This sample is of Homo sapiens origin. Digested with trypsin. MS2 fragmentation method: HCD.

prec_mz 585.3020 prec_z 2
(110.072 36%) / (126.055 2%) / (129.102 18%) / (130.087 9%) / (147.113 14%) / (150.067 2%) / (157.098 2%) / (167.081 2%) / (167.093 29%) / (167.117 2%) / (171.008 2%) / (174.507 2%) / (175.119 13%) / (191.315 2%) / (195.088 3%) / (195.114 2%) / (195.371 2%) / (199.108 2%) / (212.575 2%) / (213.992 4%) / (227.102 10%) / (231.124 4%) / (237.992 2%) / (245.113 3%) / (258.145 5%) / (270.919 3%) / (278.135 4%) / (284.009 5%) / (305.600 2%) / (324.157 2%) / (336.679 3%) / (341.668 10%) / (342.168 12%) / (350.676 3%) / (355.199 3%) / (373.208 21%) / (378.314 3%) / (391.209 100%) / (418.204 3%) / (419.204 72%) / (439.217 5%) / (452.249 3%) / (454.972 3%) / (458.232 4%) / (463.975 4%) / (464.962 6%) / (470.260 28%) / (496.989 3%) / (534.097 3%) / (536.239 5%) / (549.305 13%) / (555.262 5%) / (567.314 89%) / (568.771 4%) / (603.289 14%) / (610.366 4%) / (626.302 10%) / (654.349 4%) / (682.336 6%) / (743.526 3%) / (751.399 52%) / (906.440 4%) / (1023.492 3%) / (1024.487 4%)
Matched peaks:
mz,ion
147.113,y1 +K
373.208,y3 +PE
470.260,y4 +P
567.314,y5 +P
654.349,y6 +S
751.399,y7 +P
419.204,b4
603.289,b6 +PS
350.676,b7(2+) +P
1023.492,b10 +PPE
129.102,y1-H2O
130.087,y1-NH3
258.145,y2-H2O
355.199,y3-H2O
452.249,y4-H2O
549.305,y5-H2O
682.336,b7-H2O
341.668,b7-H2O(2+)
439.217,b9-NH3(2+)
391.209,a4
167.093,int GH-CO
167.117,int PP-CO
195.088,int GH
195.114,int PP
199.108,int PE-CO
227.102,int PE
324.157,int PPE
110.072,H immonium
1024.487,b10+i
Suggested sequence: (pyro)-QIGHPSPPPEK (very strong, 99%)
Mods: cyclisation to pyroglutamate on the N-terminus; Calculated mass: 1168.5877 Da; Mass error: +1.5 ppm; Cleavages seen: 6 of 10; Protein's organism: Homo sapiens; Observed mass: 1168.589 Da